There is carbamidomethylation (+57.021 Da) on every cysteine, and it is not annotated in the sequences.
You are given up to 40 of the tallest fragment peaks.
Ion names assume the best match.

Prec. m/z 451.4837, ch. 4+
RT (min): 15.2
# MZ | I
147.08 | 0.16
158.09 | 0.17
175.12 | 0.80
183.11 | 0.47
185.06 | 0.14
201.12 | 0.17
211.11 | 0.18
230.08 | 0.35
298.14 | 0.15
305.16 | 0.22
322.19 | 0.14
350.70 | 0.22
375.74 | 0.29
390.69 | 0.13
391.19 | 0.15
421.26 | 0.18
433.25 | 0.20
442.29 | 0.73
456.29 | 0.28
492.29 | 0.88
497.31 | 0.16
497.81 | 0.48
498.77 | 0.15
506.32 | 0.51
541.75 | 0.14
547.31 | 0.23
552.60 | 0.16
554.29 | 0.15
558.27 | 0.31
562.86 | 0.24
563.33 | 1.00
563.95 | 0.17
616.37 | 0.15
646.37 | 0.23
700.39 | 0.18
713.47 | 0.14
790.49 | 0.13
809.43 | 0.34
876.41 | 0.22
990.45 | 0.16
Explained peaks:
175.12 y1 +R
322.19 y2 +F
421.26 y3 +V
492.29 y4 +A
563.33 y5 +A
700.39 y6 +H
350.70 y6++
563.95 y14+++
158.09 y1-NH3
305.16 y2-NH3
211.11 b2-NH3
Suggested sequence: LNMQK[Dimethyl]SMQNHAAVFR
P(correct): 80%
Neutral mass: 1801.906 Da

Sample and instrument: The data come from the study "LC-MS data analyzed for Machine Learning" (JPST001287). Species: Mus musculus. Sample details: strain: C57BL/6; material: liver; health: healthy adult male; extract: tryptic and Lys-C peptides; mix: light and heavy dimethyl-labelled liver digest 1:1. Digestion of the proteins employed trypsin. Which instrument? Q Exactive.